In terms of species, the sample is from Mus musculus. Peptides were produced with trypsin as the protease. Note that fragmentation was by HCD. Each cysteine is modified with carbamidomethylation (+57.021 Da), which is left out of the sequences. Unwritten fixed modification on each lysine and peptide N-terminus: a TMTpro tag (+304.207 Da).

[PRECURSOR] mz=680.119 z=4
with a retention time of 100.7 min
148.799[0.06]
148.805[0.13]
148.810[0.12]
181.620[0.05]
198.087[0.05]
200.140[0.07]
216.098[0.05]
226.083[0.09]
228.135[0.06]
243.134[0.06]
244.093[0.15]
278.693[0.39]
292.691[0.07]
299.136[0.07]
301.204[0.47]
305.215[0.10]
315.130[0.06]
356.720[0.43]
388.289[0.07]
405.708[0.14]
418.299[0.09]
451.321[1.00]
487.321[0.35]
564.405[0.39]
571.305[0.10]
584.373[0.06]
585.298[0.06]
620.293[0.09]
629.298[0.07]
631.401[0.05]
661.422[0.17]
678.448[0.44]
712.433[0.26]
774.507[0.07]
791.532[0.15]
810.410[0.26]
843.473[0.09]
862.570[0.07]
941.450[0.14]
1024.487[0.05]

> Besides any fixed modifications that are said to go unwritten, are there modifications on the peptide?
Yes. Modification(s): phosphorylation on S2.

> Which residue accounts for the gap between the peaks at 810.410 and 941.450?
The residue mass of methionine (M) is 131.040, which matches the gap of 131.040.

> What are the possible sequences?
1. LS(ph)PQMTQSLLENEALNLK (confidence 99%)

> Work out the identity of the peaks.
  451.321 y1
  564.405 y2
  678.448 y3
  791.532 y4
  862.570 y5
  418.299 b1
  585.298 b2
  810.410 b4
  941.450 b5
  661.422 y3-NH3
  774.507 y4-NH3
  487.321 b2-H3PO4
  584.373 b3-H3PO4
  712.433 b4-H3PO4
  843.473 b5-H3PO4
  1024.487 b6-H2O
  198.087 internal QS-H2O
  200.140 internal LN-CO
  216.098 internal QS
  226.083 internal EN-H2O
  228.135 internal LN
  243.134 internal LE
  244.093 internal EN
  315.130 internal NEA
  305.215 cleaved tag